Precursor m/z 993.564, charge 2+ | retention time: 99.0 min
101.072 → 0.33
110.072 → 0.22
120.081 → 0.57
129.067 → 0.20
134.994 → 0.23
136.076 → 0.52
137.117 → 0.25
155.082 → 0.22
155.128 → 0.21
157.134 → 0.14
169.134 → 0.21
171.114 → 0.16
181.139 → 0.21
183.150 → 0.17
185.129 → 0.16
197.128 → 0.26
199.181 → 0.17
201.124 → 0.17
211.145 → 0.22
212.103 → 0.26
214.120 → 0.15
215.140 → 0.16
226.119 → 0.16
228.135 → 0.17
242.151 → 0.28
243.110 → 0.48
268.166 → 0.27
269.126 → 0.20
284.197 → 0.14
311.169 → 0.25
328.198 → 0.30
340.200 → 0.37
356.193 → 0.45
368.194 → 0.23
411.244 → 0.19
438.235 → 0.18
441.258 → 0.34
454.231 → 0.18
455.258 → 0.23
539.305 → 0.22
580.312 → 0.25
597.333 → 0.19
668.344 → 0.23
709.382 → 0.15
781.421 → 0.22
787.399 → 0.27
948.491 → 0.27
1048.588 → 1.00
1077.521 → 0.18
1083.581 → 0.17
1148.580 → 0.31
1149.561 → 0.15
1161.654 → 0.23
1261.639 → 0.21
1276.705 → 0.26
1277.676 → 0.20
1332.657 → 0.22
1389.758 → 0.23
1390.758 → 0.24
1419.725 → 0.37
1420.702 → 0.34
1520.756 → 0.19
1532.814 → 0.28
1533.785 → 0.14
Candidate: GANIQLLDLPGIIEGAAQGK[+8.0142]
Match confidence: very strong, 99%
Lower-ranked matches: none
Monoisotopic mass: 1985.1037 Da; Matched intensity: 36%; Backbone bonds with an ion: 12 of 19; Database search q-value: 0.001; Protein: Developmentally-regulated GTP-binding protein 2 (DRG2, P55039); Location: 108-127; Observed mass: 1985.113 Da
Peak assignments: a2 at 101.072 | b2 at 129.067 | y1-H2O at 137.117 | y1 at 155.128 | b3 at 243.110 | int. LPG at 268.166 | int. GII at 284.197 | a4 at 328.198 | b4 at 356.193 | y4 at 411.244 | y6 at 539.305 | b6-NH3 at 580.312 | b6 at 597.333 | y7 at 668.344 | y8 at 781.421 | y11 at 1048.588 | y12 at 1161.654 | y13 at 1276.705 | y14 at 1389.758 | y14 13C at 1390.758

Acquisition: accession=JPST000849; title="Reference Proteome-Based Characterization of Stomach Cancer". Biological source: Homo sapiens. Conditions of this sample: strain: SNU-1; material: cells; health: stomach cancer; fraction: fraction 7. Protease used: trypsin. Instrument: Q Exactive; fragmentation: HCD.